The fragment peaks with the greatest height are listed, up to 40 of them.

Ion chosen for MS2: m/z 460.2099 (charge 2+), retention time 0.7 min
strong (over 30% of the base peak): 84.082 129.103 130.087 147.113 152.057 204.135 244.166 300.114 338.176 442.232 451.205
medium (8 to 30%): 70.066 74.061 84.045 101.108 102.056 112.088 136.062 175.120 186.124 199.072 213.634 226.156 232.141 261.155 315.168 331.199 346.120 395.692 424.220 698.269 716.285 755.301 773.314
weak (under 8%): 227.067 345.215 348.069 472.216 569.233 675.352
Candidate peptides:
1) EDGREEGK	0.99
Mods: none; Chemical formula: C35H58N12O17; Error: +1.0 ppm; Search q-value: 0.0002; From protein: A-kinase anchor protein 8-like (AKAP8L, Q9ULX6); Organism: Homo sapiens
Marked peaks:
Imm-E-H2O	84.045
Imm-K-NH3	84.082
Imm-K	101.108
a1+	102.056
Imm-R-NH3	112.088
y1-H2O+	129.103
y1-NH3+	130.087
y1+	147.113
y2-H2O+	186.124
y2+	204.135
b2-H2O+	227.067
y3-H2O+	315.168
y6++	338.176
y7++	395.692
parent-H2O++	451.205
int(GREE)	472.216
b5-H2O+	569.233
y6+	675.352
b6-H2O+	698.269
b6+	716.285
b7-H2O+	755.301
b7+	773.314

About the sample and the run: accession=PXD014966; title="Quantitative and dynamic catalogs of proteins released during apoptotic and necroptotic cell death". The sample was prepared from Homo sapiens. The sample: time: 3 h; method: label-free. The proteins underwent trypsin digestion. Fragmentation was carried out by HCD.